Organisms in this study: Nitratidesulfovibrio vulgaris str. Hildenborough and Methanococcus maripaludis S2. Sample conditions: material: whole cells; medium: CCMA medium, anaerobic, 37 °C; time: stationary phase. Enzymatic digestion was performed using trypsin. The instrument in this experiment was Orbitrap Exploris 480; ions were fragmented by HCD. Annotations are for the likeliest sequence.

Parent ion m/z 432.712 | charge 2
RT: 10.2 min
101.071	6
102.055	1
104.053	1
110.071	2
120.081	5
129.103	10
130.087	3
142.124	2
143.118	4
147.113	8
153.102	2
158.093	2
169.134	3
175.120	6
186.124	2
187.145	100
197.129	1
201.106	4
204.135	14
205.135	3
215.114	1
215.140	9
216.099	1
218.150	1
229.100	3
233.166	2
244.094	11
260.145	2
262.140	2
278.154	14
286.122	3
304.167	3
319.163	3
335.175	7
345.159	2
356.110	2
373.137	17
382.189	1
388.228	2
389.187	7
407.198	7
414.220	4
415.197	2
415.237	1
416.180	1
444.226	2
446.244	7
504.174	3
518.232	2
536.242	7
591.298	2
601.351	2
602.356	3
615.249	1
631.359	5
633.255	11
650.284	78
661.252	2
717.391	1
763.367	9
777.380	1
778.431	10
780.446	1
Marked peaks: E immonium at 102.06 | M immonium at 104.05 | y1-H2O at 129.10 | y1-NH3 at 130.09 | y1 at 147.11 | a2 at 187.15 | b2-H2O at 197.13 | b2 at 215.14 | int. NE-CO at 216.10 | int. NE at 244.09 | y2-H2O at 260.15 | y2 at 278.15 | int. NEE at 373.14 | y6++ at 382.19 | y3-H2O at 389.19 | y3 at 407.20 | int. NEEM at 504.17 | y4-H2O at 518.23 | y4 at 536.24 | y5-NH3 at 633.26 | y5 at 650.28 | y6 at 763.37
Possible sequences:
1. TINEEMK, probability 99%
Mods: none | Elemental formula: C35H61N9O14S | Calculated mass: 863.4059 Da | Share of listed intensity explained: 70% | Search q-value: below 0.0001 | Protein match: NADP-dependent malic enzyme-related protein (DVU_0414, Q72F04) | Taxon: Nitratidesulfovibrio vulgaris | Observed mass: 863.409 Da | Stretches of unproven order: none